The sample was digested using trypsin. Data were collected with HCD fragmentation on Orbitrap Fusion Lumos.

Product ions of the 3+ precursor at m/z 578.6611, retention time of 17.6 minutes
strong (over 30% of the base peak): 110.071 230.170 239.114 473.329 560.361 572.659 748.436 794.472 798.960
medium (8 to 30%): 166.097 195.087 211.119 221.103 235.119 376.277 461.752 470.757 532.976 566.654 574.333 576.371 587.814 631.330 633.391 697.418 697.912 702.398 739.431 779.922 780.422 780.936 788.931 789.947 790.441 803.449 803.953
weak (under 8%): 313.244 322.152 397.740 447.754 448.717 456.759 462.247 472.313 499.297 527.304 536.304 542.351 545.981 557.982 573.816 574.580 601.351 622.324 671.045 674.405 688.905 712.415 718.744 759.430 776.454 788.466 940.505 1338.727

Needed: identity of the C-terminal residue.
Lysine (K)

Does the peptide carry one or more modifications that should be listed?
Yes, record a TMT 6/10/11-plex tag on K6 and a TMT 6/10/11-plex tag on K11.

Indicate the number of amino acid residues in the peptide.
A total of 11 residues.

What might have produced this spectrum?
  HTTENK[+229.1629]PHSPK[+229.1629] - almost certain

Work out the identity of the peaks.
[(376.277, "y1 +K[+229.1629]"), (473.329, "y2 +P"), (560.361, "y3 +S"), (697.418, "y4 +H"), (794.472, "y5 +P"), (397.740, "y5^2+"), (576.371, "y6^2+ +K[+229.1629]"), (633.391, "y7^2+ +N"), (697.912, "y8^2+ +E"), (748.436, "y9^2+ +T"), (499.297, "y9^3+"), (798.960, "y10^2+ +T"), (532.976, "y10^3+"), (239.114, "b2 +HT"), (940.505, "b6"), (470.757, "b6^2+"), (587.814, "b8^2+ +PH"), (631.330, "b9^2+ +S"), (542.351, "y3-H2O"), (688.905, "y8-H2O^2+"), (739.431, "y9-H2O^2+"), (790.441, "y10-NH3^2+"), (221.103, "b2-H2O"), (322.152, "b3-H2O"), (461.752, "b6-H2O^2+"), (462.247, "b6-NH3^2+"), (622.324, "b9-H2O^2+"), (211.119, "a2"), (572.659, "precursor-H2O^3+"), (235.119, "int(PH)"), (601.351, "int(ENK[+229.1629])"), (702.398, "int(TENK[+229.1629])"), (110.071, "imm H"), (230.170, "whole tag")]